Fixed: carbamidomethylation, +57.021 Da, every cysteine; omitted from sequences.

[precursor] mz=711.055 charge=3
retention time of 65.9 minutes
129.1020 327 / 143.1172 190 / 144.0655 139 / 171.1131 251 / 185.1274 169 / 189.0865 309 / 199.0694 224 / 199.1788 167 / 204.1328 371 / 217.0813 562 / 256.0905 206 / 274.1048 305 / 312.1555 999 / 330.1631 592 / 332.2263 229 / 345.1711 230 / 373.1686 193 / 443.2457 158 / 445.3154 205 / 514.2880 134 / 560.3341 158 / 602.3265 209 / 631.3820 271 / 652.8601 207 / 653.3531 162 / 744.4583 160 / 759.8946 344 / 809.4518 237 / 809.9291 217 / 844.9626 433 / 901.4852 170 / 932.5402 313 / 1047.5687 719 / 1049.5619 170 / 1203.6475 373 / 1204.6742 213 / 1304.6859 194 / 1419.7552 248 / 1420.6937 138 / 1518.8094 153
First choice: DTLIAVVDTGVDSTLADLKGK
Certainty: firm
Mods: none; Chemical formula: C92H159N23O34; Monoisotopic mass: 2130.1420 Da; Explained intensity: 87%; Species: Bacillus subtilis; Measured neutral mass: 2130.143 Da; Termini: one end was not made by the enzyme; Order not shown by the fragments: D1-T2, G10-V11, S13-T14, G20-K21
Annotated peaks: {"129.10": "y1-H2O", "143.12": "internal AV-CO", "171.11": "internal AV", "185.13": "internal IA", "189.09": "a2", "199.07": "b2-H2O", "204.13": "y2", "217.08": "b2", "256.09": "internal DTG-H2O", "274.10": "internal DTG", "312.16": "b3-H2O", "330.16": "b3", "332.23": "y3", "373.17": "internal VDTG", "443.25": "b4", "445.32": "y4", "514.29": "b5", "560.33": "y5", "602.33": "y12++", "631.38": "y6", "652.86": "y13++", "744.46": "y7", "759.89": "y15++", "809.45": "y16++", "844.96": "y17++", "901.49": "y18++", "932.54": "y9", "1047.57": "y10", "1203.65": "y12", "1304.69": "y13", "1419.76": "y14", "1518.81": "y15"}

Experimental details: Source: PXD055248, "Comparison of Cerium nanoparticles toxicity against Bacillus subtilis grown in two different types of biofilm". The sample was prepared from Bacillus subtilis. Sample conditions: strain: NCIB3610. Proteins were proteolysed with trypsin. The mass spectrometer was Q Exactive.